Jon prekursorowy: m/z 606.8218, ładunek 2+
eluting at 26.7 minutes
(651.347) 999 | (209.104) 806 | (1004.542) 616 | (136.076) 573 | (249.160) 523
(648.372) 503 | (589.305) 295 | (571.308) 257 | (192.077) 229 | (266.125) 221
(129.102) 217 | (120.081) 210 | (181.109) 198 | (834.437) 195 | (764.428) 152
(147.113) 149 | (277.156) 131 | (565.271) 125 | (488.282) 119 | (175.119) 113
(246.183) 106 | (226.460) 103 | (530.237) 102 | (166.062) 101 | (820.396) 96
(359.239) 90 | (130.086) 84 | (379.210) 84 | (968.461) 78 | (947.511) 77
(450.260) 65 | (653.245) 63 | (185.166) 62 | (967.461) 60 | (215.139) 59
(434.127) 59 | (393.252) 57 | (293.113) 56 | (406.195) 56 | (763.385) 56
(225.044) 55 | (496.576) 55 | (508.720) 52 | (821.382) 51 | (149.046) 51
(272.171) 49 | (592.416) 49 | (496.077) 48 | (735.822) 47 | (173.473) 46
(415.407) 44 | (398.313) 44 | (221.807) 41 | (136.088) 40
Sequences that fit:
#1 AHGLADPTGFVK, 99%
PTMs: none
Formula: C55H85N15O16
Cleavages seen: 9 of 11
Observed mass: 1211.629 Da
Peak identities:
209.10,b2
1004.54,y10
648.37,y6
571.31,y11²⁺
266.13,b3
129.10,y1-H2O
120.08,imm F
181.11,a2
834.44,y8
147.11,y1
565.27,b6
246.18,y2
820.40,b9
130.09,y1-NH3
379.21,b4
947.51,y9
967.46,b10
393.25,y3
763.39,b8

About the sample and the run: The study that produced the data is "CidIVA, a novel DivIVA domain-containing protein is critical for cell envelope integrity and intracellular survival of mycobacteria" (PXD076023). Recorded for this sample: organism: Mycobacterium smegmatis; material: cell lysate immunoprecipitate; treatment: anti-FLAG pull-down; time: 12 h growth. The peptides come from proteins digested with trypsin. Data were collected with HCD fragmentation on orbitrap.